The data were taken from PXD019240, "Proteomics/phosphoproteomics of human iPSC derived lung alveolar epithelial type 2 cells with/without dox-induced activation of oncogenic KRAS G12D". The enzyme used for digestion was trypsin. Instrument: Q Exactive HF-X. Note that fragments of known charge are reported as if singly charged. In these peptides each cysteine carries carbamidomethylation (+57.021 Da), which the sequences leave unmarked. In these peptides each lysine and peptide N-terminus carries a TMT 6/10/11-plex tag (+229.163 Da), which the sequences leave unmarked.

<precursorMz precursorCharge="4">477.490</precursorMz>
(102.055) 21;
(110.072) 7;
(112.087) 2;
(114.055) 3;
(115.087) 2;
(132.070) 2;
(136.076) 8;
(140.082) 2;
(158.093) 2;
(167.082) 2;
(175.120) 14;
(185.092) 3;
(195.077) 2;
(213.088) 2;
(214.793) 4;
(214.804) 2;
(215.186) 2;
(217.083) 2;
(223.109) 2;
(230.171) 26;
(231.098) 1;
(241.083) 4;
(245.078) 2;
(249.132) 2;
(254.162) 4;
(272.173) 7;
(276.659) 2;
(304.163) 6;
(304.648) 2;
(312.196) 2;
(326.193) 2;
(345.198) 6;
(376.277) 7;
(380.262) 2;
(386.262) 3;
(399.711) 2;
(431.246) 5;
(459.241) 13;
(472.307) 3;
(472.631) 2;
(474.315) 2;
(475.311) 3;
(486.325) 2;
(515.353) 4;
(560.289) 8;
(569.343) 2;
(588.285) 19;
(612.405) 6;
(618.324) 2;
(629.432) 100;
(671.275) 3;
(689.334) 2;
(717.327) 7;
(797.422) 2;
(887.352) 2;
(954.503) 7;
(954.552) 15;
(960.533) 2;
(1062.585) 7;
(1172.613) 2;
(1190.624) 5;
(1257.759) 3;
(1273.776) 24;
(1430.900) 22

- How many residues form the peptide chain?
  Peptide length = 12 residues.

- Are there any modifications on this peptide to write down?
  No, nothing to report.

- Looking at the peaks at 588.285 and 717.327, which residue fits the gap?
  Between the peaks lies a gap of 129.042, matching glutamate (E), for which the residue mass is 129.043.

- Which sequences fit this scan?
  DNEEETTDDPRK 99%

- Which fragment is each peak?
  {"376.277": "y1", "629.432": "y3", "960.533": "y6", "1190.624": "y8", "345.198": "b1", "459.241": "b2", "588.285": "b3", "717.327": "b4", "515.353": "y2-NH3", "612.405": "y3-NH3", "1172.613": "y8-H2O", "431.246": "a2", "560.289": "a3", "689.334": "a4", "185.092": "int. DP-CO", "213.088": "int. DP", "217.083": "int. TD", "231.098": "int. ET", "254.162": "int. PR", "102.055": "immonium E", "112.087": "immonium R-NH3", "230.171": "cleaved tag"}

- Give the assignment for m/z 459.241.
  The identity of the m/z 459.241 peak is b2: the first 2 residues (DN), charge 1+.

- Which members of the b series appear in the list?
  b1, b2, b3 and b4.